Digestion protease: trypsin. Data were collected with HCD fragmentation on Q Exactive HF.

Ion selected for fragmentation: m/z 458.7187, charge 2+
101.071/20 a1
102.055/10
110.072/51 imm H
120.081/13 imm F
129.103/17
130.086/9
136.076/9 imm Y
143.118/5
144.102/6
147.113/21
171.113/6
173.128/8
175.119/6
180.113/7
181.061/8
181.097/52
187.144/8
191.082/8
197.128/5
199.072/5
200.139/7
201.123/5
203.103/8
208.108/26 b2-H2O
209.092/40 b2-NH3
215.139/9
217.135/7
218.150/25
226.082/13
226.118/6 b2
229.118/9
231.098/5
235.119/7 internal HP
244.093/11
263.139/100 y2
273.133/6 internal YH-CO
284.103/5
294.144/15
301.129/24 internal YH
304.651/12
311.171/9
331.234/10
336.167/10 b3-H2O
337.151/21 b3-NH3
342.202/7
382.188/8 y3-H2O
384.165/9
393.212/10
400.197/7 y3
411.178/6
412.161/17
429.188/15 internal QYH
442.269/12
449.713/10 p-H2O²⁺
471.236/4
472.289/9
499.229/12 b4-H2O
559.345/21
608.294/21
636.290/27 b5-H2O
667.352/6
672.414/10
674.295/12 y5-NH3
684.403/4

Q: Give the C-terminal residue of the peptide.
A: It is phenylalanine (F).

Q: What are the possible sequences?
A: QPQYHPF
Match confidence: fairly confident, 85%

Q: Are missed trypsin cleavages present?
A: No missed sites.

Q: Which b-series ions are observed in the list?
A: b2.

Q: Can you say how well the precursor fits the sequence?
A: By calculation the m/z is 458.7192, which means an error of -1.1 ppm.

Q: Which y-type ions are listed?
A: y2 and y3.